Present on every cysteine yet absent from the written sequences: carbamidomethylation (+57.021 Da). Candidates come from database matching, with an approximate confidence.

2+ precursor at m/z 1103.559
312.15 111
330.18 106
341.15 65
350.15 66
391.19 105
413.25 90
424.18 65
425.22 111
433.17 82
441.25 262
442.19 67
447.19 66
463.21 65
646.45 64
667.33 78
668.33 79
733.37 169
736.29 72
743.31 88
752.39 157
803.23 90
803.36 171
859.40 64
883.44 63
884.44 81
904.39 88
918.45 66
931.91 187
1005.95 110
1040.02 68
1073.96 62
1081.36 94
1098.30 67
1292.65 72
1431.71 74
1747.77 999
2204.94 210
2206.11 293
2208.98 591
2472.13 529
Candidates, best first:
#1 GLGNVPDVYSQVMLLETENK: 60%
Peak annotations:
| m/z | ion |
|---|---|
| 733.37 | y6+ |
| 883.44 | y15++ |
| 441.25 | b5+ |
| 752.39 | b8+ |
| 413.25 | a5+ |
| 2206.11 | parent+ |

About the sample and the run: Source species: Mus musculus. Conditions of this sample: material: sperm from caudal epididymis; time: 8 weeks old; multiplexed genotypes: Tmem232 knockout and wild type. The proteins had been digested by trypsin. Acquisition instrument: timsTOF Pro. The software merged each recognised isotope cluster into one peak at charge 1.